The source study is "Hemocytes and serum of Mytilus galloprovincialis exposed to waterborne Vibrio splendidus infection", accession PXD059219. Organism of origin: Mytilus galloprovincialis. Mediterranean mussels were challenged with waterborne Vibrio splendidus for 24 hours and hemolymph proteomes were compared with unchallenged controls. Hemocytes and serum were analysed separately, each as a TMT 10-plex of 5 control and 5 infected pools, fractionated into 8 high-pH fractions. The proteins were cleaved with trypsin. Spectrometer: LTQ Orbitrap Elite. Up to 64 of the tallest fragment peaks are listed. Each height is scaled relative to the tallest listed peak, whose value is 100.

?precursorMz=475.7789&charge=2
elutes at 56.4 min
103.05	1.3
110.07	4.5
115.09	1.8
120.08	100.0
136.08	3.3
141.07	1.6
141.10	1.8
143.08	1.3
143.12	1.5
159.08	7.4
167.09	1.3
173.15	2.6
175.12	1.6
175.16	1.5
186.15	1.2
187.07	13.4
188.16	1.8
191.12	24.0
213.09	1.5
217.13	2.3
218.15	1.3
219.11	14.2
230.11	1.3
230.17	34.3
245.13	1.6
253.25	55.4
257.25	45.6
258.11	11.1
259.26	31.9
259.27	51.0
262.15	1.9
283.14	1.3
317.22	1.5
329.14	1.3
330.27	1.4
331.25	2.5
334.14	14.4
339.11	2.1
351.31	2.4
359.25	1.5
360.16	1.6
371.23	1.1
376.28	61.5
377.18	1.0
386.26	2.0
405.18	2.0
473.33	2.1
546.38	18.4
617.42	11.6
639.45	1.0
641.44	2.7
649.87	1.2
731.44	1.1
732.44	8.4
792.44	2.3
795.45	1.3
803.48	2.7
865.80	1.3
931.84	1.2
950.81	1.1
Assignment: FADAAVK[TMT6plex], probability 98%
Chemical formula: C41[13C]4H72N9[15N]O12 | Calculated mass: 949.5436 Da | Precursor mass error: -0.3 ppm | Measured neutral mass: 949.543 Da
Peaks accounted for:
* 115.09 = int(AA-28)
* 120.08 = immonium F
* 143.08 = int(AA)
* 159.08 = int(AD-28)
* 187.07 = int(AD)
* 191.12 = a2
* 219.11 = b2
* 230.17 = tag ion
* 258.11 = int(ADA)
* 329.14 = int(ADAA)
* 334.14 = b3
* 359.25 = y1-17
* 376.28 = y1
* 377.18 = a4
* 405.18 = b4
* 546.38 = y3
* 617.42 = y4
* 732.44 = y5
* 803.48 = y6